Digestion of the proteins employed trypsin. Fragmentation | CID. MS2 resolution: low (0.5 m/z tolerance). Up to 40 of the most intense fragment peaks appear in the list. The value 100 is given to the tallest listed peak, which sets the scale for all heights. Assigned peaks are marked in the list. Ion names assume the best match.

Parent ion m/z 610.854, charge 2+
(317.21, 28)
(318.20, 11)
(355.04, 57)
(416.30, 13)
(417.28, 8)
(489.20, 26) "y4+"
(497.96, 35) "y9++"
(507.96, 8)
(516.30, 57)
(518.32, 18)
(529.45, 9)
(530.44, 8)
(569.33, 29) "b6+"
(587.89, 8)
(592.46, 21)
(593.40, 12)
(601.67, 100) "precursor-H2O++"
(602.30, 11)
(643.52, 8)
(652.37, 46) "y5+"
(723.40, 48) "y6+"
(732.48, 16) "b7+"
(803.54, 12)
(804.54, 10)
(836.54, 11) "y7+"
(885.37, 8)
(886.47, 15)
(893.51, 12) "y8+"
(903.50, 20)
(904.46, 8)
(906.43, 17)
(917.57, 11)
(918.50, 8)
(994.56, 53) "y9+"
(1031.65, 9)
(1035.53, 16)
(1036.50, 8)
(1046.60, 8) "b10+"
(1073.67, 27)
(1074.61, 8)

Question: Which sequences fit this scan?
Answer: LITGLAYSVQR 99%

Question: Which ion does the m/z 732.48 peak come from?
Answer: That peak, m/z 732.48, is b7+: the first 7 residues (LITGLAY), charge 1+.

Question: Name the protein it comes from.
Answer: Fructose-1,6-bisphosphatase class 3 (fbp, Q45597), residues 177 to 187.